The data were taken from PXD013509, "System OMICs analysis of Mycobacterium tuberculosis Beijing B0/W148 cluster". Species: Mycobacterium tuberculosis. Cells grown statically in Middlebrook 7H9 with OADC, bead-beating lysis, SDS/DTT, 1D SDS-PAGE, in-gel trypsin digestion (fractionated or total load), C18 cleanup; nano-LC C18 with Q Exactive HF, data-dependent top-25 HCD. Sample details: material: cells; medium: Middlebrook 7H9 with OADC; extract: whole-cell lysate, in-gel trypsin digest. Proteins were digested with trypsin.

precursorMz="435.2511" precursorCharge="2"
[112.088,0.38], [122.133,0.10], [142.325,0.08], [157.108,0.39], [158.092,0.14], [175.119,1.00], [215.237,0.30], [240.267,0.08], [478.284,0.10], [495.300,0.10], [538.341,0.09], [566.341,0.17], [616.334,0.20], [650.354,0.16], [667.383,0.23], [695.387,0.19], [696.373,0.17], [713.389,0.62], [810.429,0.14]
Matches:
1. RPGAIAER, near certain, 99%
Modified residues: none; Molecular formula: C36H64N14O11; Theoretical neutral mass: 868.4879 Da; Precursor error: -0.3 ppm; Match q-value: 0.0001; Order not fixed by the main ion series: G3-I5
Peak assignments:
[112.088,0.38] (imm. R-NH3), [122.133,0.10] (?), [142.325,0.08] (?), [157.108,0.39] (y_1-H2O), [158.092,0.14] (y_1-NH3), [175.119,1.00] (y_1), [215.237,0.30] (?), [240.267,0.08] (?), [478.284,0.10] (b_5-NH3), [495.300,0.10] (b_5), [538.341,0.09] (a_6), [566.341,0.17] (b_6), [616.334,0.20] (y_6), [650.354,0.16] (?), [667.383,0.23] (a_7), [695.387,0.19] (b_7), [696.373,0.17] (y_7-NH3), [713.389,0.62] (y_7), [810.429,0.14] (?)